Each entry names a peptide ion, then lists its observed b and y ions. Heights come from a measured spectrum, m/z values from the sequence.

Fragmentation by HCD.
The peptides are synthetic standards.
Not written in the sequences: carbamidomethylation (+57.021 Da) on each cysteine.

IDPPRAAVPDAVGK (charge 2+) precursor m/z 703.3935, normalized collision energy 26
> 147.113|17 "y1"
> 204.134|50 "y2"
> 229.118|4 "b2"
> 303.203|13 "y3"
> 374.240|26 "y4"
> 516.777|4 "b10(2+)"
> 552.296|10 "b11(2+)"
> 586.320|23 "y6"
> 589.338|1000 "y12(2+)"
> 601.830|4 "b12(2+)"
> 646.852|5 "y13(2+)"
> 820.468|18 "b8"
> 1032.547|13 "b10"
> 1103.584|10 "b11"
> 1177.669|2 "y12"
> 1202.653|16 "b12"
> 1259.674|6 "b13"

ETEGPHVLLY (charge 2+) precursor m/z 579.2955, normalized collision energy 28
> 182.081|1000 "y1"
> 231.098|76 "b2"
> 295.165|330 "y2"
> 360.140|8 "b3"
> 375.674|27 "b7(2+)"
> 399.729|10 "y7(2+)"
> 408.249|8 "y3"
> 432.217|55 "b8(2+)"
> 488.759|22 "b9(2+)"
> 651.273|47 "b6"
> 741.429|36 "y6"
> 750.342|153 "b7"
> 798.451|89 "y7"
> 863.426|456 "b8"
> 927.493|133 "y8"
> 976.510|501 "b9"
> 1028.541|17 "y9"

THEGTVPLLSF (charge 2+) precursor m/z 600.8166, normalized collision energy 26
> 166.086|347 "y1"
> 239.114|48 "b2"
> 253.118|1000 "y2"
> 313.151|19 "b6(2+)"
> 361.677|278 "b7(2+)"
> 366.202|115 "y3"
> 368.156|30 "b3"
> 418.219|154 "b8(2+)"
> 425.178|8 "b4"
> 474.761|281 "b9(2+)"
> 479.286|5 "y4"
> 518.277|267 "b10(2+)"
> 526.226|64 "b5"
> 576.339|343 "y5"
> 625.294|702 "b6"
> 675.408|11 "y6"
> 722.347|25 "b7"
> 835.431|924 "b8"
> 948.515|746 "b9"
> 1035.547|136 "b10"

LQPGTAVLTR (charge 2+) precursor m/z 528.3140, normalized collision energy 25
> 242.150|384 "b2"
> 276.167|3 "y2"
> 389.251|11 "y3"
> 407.743|532 "y8(2+)"
> 471.772|5 "y9(2+)"
> 488.319|15 "y4"
> 559.356|14 "y5"
> 660.404|10 "y6"
> 717.425|23 "y7"
> 814.478|1000 "y8"

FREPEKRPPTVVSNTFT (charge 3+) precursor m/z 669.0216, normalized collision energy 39
> 120.066|651 "y1"
> 217.113|96 "b3(2+)"
> 267.134|486 "y2"
> 304.177|643 "b2"
> 433.219|627 "b3"
> 472.259|179 "b7(2+)"
> 619.836|325 "b10(2+)"
> 659.315|612 "b5"
> 669.370|1000 "b11(2+)"
> 718.904|506 "b12(2+)"
> 762.420|393 "b13(2+)"
> 787.410|120 "b6"
> 819.442|999 "b14(2+)"
> 869.965|132 "b15(2+)"
> 929.495|172 "y16(2+)"
> 943.500|161 "b16(2+)"
> 943.511|161 "b7"

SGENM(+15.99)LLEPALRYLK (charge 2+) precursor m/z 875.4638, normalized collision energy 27
> 147.113|78 "y1"
> 260.197|38 "y2"
> 274.103|25 "b3"
> 388.146|48 "b4"
> 423.260|39 "y3"
> 535.182|88 "b5"
> 579.361|81 "y4"
> 608.377|9 "y10(2+)"
> 648.266|83 "b6"
> 664.337|21 "b12(2+)"
> 681.894|55 "y11(2+)"
> 692.445|41 "y5"
> 738.916|148 "y12(2+)"
> 745.869|92 "b13(2+)"
> 761.350|90 "b7"
> 763.482|22 "y6"
> 802.411|50 "b14(2+)"
> 803.437|29 "y13(2+)"
> 831.948|25 "y14(2+)"
> 860.535|1000 "y7"
> 890.392|117 "b8"
> 989.578|490 "y8"
> 1058.482|11 "b10"
> 1102.662|369 "y9"
> 1171.566|13 "b11"
> 1215.746|180 "y10"
> 1327.667|29 "b12"
> 1362.781|23 "y11"
> 1490.731|34 "b13"
> 1603.815|38 "b14"

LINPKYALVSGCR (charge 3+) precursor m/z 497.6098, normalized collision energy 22
> 175.119|7 "y1"
> 227.175|229 "b2"
> 240.105|106 "y4(2+)"
> 289.639|139 "y5(2+)"
> 335.150|18 "y2"
> 341.218|79 "b3"
> 346.181|21 "y6(2+)"
> 365.218|4 "b6(2+)"
> 392.171|199 "y3"
> 400.737|44 "b7(2+)"
> 438.271|5 "b4"
> 457.279|103 "b8(2+)"
> 479.203|947 "y4"
> 506.813|77 "b9(2+)"
> 527.279|65 "y9(2+)"
> 550.329|30 "b10(2+)"
> 566.366|3 "b5"
> 575.805|268 "y10(2+)"
> 578.271|322 "y5"
> 632.827|1000 "y11(2+)"
> 689.369|95 "y12(2+)"
> 691.356|41 "y6"
> 729.429|10 "b6"
> 762.393|25 "y7"
> 800.466|182 "b7"
> 913.551|369 "b8"
> 925.456|27 "y8"
> 1012.619|31 "b9"
> 1053.551|4 "y9"

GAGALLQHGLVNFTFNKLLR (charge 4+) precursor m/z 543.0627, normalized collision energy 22
> 129.066|91 "b2"
> 186.087|17 "b3"
> 257.124|16 "b4"
> 370.208|15 "b5"
> 562.986|19 "y14(3+)"
> 600.681|104 "y15(3+)"
> 638.375|240 "y16(3+)"
> 662.055|75 "y17(3+)"
> 681.062|1000 "y18(3+)"
> 711.417|42 "y12(2+)"
> 779.946|34 "y13(2+)"
> 843.976|17 "y14(2+)"

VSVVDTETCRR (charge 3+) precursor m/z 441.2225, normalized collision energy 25
> 175.119|7 "y1"
> 187.108|95 "b2"
> 286.176|10 "b3"
> 296.653|9 "y4(2+)"
> 331.220|1 "y2"
> 361.174|1 "y5(2+)"
> 385.245|3 "b4"
> 411.698|110 "y6(2+)"
> 469.211|116 "y7(2+)"
> 518.746|356 "y8(2+)"
> 568.280|646 "y9(2+)"
> 592.298|3 "y4"
> 611.796|1000 "y10(2+)"
> 822.389|1 "y6"
> 937.416|1 "y7"

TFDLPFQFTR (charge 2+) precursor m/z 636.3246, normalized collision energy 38
> 175.119|390 "y1"
> 249.123|353 "b2"
> 364.150|748 "b3"
> 698.362|158 "y5"
> 795.415|1000 "y6"
> 908.499|305 "y7"
> 1023.526|471 "y8"

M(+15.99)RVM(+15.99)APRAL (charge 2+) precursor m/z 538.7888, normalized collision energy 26
> 132.102|178 "y1"
> 304.144|284 "b2"
> 437.723|1000 "b7(2+)"
> 456.293|530 "y4"
> 473.241|642 "b8(2+)"
> 621.285|541 "b5"
> 674.365|396 "y6"
> 773.434|482 "y7"

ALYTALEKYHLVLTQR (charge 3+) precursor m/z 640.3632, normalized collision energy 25
> 175.119|72 "y1"
> 185.128|326 "b2"
> 303.178|44 "y2"
> 348.192|75 "b3"
> 404.225|59 "y3"
> 433.764|70 "y7(2+)"
> 449.239|84 "b4"
> 517.309|171 "y4"
> 520.277|61 "b5"
> 595.814|188 "b10(2+)"
> 643.864|227 "y10(2+)"
> 652.356|206 "b11(2+)"
> 700.406|471 "y11(2+)"
> 701.890|59 "b12(2+)"
> 729.462|219 "y6"
> 735.925|533 "y12(2+)"
> 758.432|108 "b13(2+)"
> 762.403|56 "b7"
> 786.449|815 "y13(2+)"
> 867.981|1000 "y14(2+)"
> 1029.584|49 "y8"

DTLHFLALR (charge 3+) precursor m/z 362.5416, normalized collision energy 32
> 144.605|5 "y2(2+)"
> 175.119|489 "y1"
> 180.124|17 "y3(2+)"
> 217.082|55 "b2"
> 288.203|328 "y2"
> 359.240|752 "y3"
> 378.729|471 "y6(2+)"
> 435.271|31 "y7(2+)"
> 467.225|64 "b4"
> 472.324|528 "y4"
> 614.293|18 "b5"
> 619.393|1000 "y5"
> 756.452|119 "y6"